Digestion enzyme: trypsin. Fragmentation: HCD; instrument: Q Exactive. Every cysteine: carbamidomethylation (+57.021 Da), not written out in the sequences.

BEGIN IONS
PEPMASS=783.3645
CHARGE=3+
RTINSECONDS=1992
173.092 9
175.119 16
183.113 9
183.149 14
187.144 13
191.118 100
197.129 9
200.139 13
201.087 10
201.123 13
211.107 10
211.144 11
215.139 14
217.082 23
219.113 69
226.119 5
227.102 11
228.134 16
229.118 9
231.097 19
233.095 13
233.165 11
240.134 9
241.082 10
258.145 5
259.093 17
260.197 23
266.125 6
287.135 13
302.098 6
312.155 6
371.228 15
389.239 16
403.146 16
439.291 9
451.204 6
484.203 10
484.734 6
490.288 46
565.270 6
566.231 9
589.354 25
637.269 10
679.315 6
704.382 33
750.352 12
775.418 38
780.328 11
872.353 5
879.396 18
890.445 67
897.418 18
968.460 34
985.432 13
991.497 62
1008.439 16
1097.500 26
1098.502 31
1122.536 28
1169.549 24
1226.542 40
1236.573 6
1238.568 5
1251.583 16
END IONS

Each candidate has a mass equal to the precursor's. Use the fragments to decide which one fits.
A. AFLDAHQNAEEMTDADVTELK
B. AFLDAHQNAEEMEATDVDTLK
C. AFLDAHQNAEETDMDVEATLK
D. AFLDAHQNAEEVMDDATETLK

Result: A, AFLDAHQNAEEMTDADVTELK. In terms of matched b and y ions, the counts are 16 for A, 10 for B, 10 for C and 10 for D.

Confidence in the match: almost certain
Ion assignments: y2 = 260.197; y3 = 389.239; y4 = 490.288; y5 = 589.354; y6 = 704.382; y7 = 775.418; y8 = 890.445; y9 = 991.497; y10 = 1122.536; y11 = 1251.583; b2 = 219.113; b8 = 897.418; b9 = 968.460; b9^2 = 484.734; b10 = 1097.500; b11 = 1226.542; y3-18 = 371.228; a2 = 191.118; int(AE-28) = 173.092; int(VT-18) = 183.113; int(AE) = 201.087; int(VT) = 201.123; int(TD) = 217.082; int(LD) = 229.118; int(TE) = 231.097; int(MT) = 233.095; int(EE-18) = 241.082; int(EE) = 259.093; int(HQ) = 266.125; int(DAD) = 302.098; int(TDAD) = 403.146; int(AHQN) = 451.204; b10 13C = 1098.502